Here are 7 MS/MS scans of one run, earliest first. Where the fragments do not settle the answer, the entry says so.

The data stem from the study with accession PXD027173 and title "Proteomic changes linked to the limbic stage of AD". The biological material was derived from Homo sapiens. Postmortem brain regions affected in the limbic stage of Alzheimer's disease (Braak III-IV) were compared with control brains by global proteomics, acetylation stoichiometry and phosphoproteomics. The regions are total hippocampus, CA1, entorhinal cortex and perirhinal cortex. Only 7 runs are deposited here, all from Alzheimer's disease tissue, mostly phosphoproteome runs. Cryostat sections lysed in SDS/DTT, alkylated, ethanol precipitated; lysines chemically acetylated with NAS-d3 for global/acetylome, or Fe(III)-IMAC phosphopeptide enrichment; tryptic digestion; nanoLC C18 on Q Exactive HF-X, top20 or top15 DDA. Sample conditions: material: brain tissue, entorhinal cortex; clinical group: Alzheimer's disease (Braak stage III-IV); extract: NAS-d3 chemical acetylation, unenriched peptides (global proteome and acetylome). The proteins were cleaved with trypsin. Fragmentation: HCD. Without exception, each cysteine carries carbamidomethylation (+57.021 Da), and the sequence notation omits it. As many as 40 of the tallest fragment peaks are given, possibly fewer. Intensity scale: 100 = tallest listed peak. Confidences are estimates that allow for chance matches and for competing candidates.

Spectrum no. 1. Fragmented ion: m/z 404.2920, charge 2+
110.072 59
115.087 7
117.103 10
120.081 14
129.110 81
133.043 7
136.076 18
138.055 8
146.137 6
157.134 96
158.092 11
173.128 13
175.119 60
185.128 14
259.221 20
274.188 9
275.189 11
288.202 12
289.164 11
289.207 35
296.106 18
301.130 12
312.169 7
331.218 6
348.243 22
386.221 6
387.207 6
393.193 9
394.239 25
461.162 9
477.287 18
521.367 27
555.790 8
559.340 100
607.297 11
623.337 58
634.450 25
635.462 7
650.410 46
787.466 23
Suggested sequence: no confident match
Neutral mass: 806.569 Da

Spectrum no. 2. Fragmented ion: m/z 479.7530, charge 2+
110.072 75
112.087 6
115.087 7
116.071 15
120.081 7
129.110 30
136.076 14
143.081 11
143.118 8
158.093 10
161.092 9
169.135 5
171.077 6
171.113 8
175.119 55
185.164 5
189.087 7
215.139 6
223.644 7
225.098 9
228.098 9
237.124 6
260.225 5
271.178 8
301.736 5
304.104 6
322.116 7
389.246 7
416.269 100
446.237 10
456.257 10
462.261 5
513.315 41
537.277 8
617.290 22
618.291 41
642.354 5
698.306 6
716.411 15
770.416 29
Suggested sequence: STGAEPGLAR (85%); something unlisted (15%)
Error: +3.6 ppm; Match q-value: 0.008; Neutral mass: 957.491 Da; Order taken from the database: S1-T2, G3-A4, P6-A9
What each peak is: y1 at 175.119 | y5 at 513.315 | y6 at 642.354 | y8 at 770.416 | b2 at 189.087 | y1-NH3 at 158.093 | b2-H2O at 171.077 | b3-H2O at 228.098 | a2 at 161.092 | int(GL-CO) at 143.118 | int(GL) at 171.113 | R-NH3 immonium at 112.087

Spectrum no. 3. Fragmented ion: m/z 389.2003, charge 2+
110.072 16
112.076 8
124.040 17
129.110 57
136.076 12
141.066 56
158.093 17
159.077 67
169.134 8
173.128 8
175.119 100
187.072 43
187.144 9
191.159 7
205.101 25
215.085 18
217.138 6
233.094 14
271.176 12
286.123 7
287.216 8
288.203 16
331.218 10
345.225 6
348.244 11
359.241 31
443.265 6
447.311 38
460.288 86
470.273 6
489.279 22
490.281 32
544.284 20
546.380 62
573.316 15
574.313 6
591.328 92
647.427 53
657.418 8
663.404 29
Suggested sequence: GEMTALR (90%)
Error: +1.3 ppm; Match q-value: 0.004; Neutral mass: 776.386 Da; Order taken from the database: G1-E2
What each peak is: y1 at 175.119 | y2 at 288.203 | y3 at 359.241 | y4 at 460.288 | y5 at 591.328 | b2 at 187.072 | y1-NH3 at 158.093 | y2-NH3 at 271.176 | y4-NH3 at 443.265 | y5-H2O at 573.316 | a2 at 159.077 | int(MT-CO) at 205.101 | int(MT-H2O) at 215.085 | int(MT) at 233.094

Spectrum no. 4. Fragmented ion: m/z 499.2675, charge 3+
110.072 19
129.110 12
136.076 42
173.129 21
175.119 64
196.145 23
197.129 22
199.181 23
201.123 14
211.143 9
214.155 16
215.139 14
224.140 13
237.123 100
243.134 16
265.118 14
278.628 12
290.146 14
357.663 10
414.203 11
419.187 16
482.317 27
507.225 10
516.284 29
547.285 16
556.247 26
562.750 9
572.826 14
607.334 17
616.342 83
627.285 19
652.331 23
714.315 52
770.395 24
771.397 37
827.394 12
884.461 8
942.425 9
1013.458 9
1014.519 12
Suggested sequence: TYSLGSALRPSTSR (90%)
Error: +1.1 ppm; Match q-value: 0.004; Neutral mass: 1494.781 Da; Order taken from the database: T1-Y2, G5-R9, P10-S13
What each peak is: y1 at 175.119 | y5 at 547.285 | y10++ at 516.284 | y11++ at 572.826 | y12++ at 616.342 | b2 at 265.118 | y12-H2O++ at 607.334 | b13-H2O++ at 652.331 | a2 at 237.123 | int(SL-CO) at 173.129 | int(SL) at 201.123 | Y immonium at 136.076

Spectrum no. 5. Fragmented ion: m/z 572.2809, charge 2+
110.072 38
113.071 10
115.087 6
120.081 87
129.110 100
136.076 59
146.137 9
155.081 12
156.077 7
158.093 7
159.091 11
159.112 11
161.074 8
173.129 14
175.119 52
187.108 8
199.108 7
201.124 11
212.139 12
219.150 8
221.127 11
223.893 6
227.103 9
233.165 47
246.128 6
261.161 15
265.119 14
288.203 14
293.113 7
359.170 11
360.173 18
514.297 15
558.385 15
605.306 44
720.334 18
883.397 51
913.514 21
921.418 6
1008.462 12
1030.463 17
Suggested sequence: IFYDGIMER (90%)
Error: +3.7 ppm; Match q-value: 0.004; Neutral mass: 1142.547 Da; Order taken from the database: G5-E8
What each peak is: y1 at 175.119 | y5 at 605.306 | y6 at 720.334 | y7 at 883.397 | y8 at 1030.463 | b2 at 261.161 | y1-NH3 at 158.093 | a2 at 233.165 | F immonium at 120.081 | Y immonium at 136.076

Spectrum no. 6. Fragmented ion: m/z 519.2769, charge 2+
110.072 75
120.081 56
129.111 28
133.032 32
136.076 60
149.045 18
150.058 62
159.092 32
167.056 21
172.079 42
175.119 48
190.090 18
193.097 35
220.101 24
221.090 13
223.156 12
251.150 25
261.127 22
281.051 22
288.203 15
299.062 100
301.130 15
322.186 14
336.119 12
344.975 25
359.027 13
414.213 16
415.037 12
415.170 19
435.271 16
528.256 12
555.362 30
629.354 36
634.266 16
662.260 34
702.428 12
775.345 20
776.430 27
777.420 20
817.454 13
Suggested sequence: GYDFPAVLR (75%); something unlisted (25%)
Neutral mass: 1036.539 Da
What each peak is: y1 at 175.119 | y2 at 288.203 | y5 at 555.362 | y6 at 702.428 | y7 at 817.454 | b2 at 221.090 | b3 at 336.119 | a2 at 193.097 | F immonium at 120.081 | Y immonium at 136.076

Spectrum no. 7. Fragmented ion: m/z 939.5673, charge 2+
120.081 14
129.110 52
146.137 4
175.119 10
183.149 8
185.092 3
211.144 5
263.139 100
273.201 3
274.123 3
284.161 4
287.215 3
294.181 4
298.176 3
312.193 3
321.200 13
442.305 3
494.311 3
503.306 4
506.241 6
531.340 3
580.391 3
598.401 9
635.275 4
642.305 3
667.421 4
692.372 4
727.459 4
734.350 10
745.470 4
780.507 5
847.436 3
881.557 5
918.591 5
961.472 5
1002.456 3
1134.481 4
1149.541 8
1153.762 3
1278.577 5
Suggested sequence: none found
Neutral mass: 1877.120 Da